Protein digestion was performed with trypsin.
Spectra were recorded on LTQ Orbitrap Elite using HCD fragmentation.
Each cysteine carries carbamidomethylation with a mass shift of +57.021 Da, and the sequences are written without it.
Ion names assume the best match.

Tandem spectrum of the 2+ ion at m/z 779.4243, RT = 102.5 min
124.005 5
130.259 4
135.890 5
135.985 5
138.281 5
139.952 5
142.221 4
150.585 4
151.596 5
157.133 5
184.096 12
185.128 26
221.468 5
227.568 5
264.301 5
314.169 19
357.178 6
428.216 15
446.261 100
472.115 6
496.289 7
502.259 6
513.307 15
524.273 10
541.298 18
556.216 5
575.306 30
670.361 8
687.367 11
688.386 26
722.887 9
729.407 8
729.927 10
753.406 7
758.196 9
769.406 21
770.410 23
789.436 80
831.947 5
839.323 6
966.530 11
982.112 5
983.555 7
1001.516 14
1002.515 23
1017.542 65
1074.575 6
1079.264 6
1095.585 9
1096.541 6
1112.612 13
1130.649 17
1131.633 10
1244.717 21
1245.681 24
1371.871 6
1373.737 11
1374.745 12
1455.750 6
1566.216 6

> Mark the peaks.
[(446.261, "y4"), (575.306, "y5"), (688.386, "y6"), (789.436, "y7"), (1017.542, "y8"), (1130.649, "y9"), (1373.737, "y11"), (687.367, "y11++"), (722.887, "y12++"), (185.128, "b2"), (314.169, "b3"), (428.216, "b4"), (541.298, "b5"), (769.406, "b6"), (983.555, "b8"), (1112.612, "y9-H2O"), (524.273, "b5-NH3"), (966.530, "b8-NH3"), (157.133, "a2"), (513.307, "a5"), (770.410, "precursor-H2O++"), (357.178, "internal ENL"), (1374.745, "y11 isotope")]

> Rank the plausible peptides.
1) LAENLK(succ)TLEPTTK: 99%

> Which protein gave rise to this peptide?
Serine hydroxymethyltransferase, mitochondrial (SHM1, P37292), residues 438 to 450.

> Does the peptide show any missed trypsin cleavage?
Zero.

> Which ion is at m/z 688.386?
That's y6 at m/z 688.386, in other words the last 6 residues (LEPTTK), charge 1+.

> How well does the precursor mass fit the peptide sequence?
Error +2.8 ppm vs. calculated m/z 779.4222.